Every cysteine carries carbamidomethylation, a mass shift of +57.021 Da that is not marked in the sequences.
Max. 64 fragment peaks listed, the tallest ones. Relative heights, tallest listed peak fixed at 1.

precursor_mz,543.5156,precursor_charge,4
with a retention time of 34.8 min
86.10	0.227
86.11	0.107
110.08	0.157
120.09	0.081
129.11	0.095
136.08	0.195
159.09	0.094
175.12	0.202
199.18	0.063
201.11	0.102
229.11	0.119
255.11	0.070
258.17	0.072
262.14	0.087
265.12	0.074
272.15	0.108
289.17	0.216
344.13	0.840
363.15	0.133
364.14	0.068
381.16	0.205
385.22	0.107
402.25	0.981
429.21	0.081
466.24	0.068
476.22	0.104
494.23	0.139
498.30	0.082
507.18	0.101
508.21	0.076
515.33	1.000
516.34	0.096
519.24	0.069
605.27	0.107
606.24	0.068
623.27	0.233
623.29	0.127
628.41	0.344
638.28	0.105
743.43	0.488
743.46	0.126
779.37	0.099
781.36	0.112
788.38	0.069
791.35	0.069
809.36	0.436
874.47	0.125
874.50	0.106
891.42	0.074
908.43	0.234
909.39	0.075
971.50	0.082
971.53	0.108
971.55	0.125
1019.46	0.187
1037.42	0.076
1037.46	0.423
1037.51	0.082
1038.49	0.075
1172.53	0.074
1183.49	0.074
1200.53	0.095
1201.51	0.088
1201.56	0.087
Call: ENHLEWVEYPMDILLNR (possible, 50%); else ENHLEWVEYPMDILINR (possible, 50%)
Leucine and isoleucine cannot be told apart here.
Peak labels (best match):
ion	m/z
imm Y	136.08
imm W	159.09
y1	175.12
y4 2+	258.17
y2	289.17
int PMD	344.13
b3-H2O	363.15
b3	381.16
y3-NH3	385.22
y3	402.25
int LEW	429.21
a4	466.24
b4-H2O	476.22
b4	494.23
y4-NH3	498.30
y4	515.33
b8 2+	519.24
b5-H2O	605.27
b5-NH3	606.24
b5	623.27
y5	628.41
y6	743.43
a6	781.36
b6-H2O	791.35
b6	809.36
y7	874.47
b7	908.43
y8	971.53
b8-H2O	1019.46
b8	1037.46
a9	1172.53
b9-NH3	1183.49
b9	1200.53

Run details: Recorded for this sample: organism: Helicobacter pylori. Cleavage enzyme: trypsin.